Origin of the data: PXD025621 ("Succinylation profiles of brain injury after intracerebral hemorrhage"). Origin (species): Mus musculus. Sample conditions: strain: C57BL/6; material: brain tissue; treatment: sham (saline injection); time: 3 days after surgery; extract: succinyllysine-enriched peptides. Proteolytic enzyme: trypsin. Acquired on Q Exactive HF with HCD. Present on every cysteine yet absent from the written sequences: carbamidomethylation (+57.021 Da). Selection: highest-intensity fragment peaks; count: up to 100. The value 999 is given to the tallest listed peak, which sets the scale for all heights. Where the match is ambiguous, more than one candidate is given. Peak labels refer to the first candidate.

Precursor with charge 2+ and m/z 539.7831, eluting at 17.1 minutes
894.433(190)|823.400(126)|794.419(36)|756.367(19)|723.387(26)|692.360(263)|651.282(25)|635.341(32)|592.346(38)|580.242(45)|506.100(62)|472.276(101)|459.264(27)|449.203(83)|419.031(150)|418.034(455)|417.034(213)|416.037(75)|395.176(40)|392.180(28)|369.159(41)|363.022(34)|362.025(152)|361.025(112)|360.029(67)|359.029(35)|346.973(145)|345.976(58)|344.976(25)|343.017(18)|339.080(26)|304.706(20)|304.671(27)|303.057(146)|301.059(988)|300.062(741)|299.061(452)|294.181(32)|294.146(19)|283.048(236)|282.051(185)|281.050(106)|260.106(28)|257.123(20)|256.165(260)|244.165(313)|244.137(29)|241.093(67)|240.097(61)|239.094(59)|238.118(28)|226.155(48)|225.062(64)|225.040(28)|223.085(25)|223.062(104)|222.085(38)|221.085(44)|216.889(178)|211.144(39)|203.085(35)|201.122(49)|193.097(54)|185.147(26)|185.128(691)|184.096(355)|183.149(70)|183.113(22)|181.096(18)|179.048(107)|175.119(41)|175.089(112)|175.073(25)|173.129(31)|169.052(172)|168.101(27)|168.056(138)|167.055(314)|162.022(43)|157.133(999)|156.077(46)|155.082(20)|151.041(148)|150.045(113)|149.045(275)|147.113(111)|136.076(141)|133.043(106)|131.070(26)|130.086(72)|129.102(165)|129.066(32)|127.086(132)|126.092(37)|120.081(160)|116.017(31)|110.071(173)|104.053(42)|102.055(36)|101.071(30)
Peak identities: 104.05 imm(M) | 129.10 y1-H2O | 130.09 y1-NH3 | 136.08 imm(Y) | 147.11 y1 | 157.13 a2 | 185.13 b2 | 226.16 y2-H2O | 244.17 y2 | 256.17 b3 | 260.11 int. AMG | 449.20 int. GYK[+100.0160] | 472.28 y3 | 580.24 int. MGYK[+100.0160] | 635.34 y4 | 692.36 y5 | 823.40 y6 | 894.43 y7
Top candidate: ALAMGYK[+100.0160]PK
Estimated probability: 0.99
Next best: none found
PTMs: succinylation on K7
Calculated monoisotopic mass: 1077.5529 Da
Error: -1.1 ppm
Share of listed intensity explained: 30%
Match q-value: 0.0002
Organism: Mus musculus
Measured neutral mass: 1077.552 Da
Order not shown by the fragments: A1-L2